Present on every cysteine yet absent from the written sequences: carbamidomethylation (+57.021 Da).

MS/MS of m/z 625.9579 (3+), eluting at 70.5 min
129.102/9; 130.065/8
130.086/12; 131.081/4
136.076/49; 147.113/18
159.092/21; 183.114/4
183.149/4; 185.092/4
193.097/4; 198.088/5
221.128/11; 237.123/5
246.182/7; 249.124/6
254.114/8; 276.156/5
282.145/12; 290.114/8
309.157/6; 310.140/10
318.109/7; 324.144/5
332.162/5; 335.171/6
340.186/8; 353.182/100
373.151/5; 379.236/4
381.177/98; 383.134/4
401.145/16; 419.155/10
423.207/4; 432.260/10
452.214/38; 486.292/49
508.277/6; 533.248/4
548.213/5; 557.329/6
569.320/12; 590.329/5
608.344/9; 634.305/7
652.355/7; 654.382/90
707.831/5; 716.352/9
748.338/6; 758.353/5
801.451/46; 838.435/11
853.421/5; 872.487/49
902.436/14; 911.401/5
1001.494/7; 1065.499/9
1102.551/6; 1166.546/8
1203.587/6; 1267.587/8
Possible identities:
#1 AS(-h2o)GYTFTTYWM(ox)HWVK, probability 0.65
#2 ASGYT(-h2o)FTTYWM(ox)HWVK, probability 0.20
#3 another sequence or form, probability 0.15
Source protein: ScFv 6H8 protein (scFv 6H8, Q7TQM2) | Position in protein: 24-38 | Precursor neutral mass: 1874.852 Da
Peak annotations (best match):
mz,ion
129.102,y1-H2O
130.086,y1-NH3
136.076,immonium Y
147.113,y1
159.092,immonium W
198.088,b3
246.182,y2
290.114,S(-h2o)GY internal
432.260,y3
533.248,y7++
569.320,y4
634.305,y9++
652.355,y5-CH4SO
707.831,y10++
716.352,y5
758.353,y11++
838.435,y6-CH4SO
902.436,y6
1001.494,y7-CH4SO
1065.499,y7
1102.551,y8-CH4SO
1166.546,y8
1203.587,y9-CH4SO
1267.587,y9

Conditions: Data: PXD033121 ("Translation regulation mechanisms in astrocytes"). The sample was prepared from Mus musculus. Enzyme: trypsin. Fragmentation was carried out by HCD, with Q Exactive HF as the instrument.